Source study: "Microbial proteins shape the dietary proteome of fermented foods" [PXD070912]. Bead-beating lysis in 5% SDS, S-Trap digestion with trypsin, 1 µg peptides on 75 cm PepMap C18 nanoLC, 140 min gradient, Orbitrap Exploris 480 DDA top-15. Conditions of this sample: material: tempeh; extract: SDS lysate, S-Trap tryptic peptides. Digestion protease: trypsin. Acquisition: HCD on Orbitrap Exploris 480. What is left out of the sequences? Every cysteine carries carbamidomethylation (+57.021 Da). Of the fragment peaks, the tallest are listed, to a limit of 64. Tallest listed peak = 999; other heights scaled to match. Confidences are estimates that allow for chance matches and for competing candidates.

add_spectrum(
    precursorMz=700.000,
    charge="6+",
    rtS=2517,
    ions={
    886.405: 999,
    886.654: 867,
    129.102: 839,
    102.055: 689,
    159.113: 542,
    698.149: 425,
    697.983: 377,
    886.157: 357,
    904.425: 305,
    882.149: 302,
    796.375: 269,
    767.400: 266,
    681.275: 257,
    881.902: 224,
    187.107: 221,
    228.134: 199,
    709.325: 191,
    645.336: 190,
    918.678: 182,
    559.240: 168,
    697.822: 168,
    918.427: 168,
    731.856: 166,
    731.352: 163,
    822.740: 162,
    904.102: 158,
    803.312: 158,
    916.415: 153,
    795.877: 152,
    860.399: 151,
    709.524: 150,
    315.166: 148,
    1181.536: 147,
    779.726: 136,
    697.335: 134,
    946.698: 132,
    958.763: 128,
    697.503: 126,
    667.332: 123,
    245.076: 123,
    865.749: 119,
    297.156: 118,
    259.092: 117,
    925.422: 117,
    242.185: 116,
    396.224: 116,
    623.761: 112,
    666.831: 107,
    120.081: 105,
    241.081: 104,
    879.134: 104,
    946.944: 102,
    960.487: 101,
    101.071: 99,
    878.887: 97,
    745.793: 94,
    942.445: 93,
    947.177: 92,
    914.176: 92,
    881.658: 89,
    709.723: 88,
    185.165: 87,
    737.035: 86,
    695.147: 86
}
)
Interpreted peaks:
101.071: imm Q
102.055: imm E
129.102: y1-H2O
187.107: y3-NH3²⁺
228.134: b3
297.156: b4-H2O
315.166: b4
396.224: b5-H2O
666.831: y11²⁺
667.332: y11²⁺ isotope
731.352: y12²⁺
731.856: y12²⁺ isotope
795.877: y13²⁺
796.375: y13²⁺ isotope
860.399: y14²⁺
960.487: y8
Best candidate: GGLSVIKPPTDEQQQRPQEEEEEEEDEKPQCKGKDK
Estimated confidence: weak
Other candidates: n/a